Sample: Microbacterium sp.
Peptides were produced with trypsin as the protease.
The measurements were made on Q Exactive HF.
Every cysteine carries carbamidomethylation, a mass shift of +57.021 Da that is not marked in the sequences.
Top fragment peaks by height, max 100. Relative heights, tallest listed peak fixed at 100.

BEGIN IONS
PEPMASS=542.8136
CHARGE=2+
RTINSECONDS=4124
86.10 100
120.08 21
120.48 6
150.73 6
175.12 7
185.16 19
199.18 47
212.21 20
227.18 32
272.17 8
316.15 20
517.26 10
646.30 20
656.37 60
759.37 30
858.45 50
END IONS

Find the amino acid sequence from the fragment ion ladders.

Precursor neutral mass is 1083.613 Da (m/z 542.8136, charge state 2+).

Start at 19.018 (water plus a proton) and follow the y series from the C-terminus:
y1 175.12: +156.10 = R
y2 272.17: +97.05 = P
y4 517.26: +245.09 = a mass that would fit M + N
y5 646.30: +129.04 = E
y6 759.37: +113.07 = L/I
y7 858.45: +99.08 = V
MH+ - last y ion: 226.17 = maybe L/I + L/I

Combined: (226.17 Da)VLE(245.09 Da)PR. These steps give only the mass of each gap. Any L could be I.

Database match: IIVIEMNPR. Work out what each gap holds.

226.17 Da is II, whose residues add up to 226.168.
245.09 Da is MN, whose residues add up to 245.083.
The whole peptide comes to 1083.611 Da, against 1083.613 measured.

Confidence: 99%
Fragment ions:
imm L/I	86.10
y1	175.12
a2	199.18
b2	227.18
y2	272.17
y4	517.26
y5	646.30
y6	759.37
y7	858.45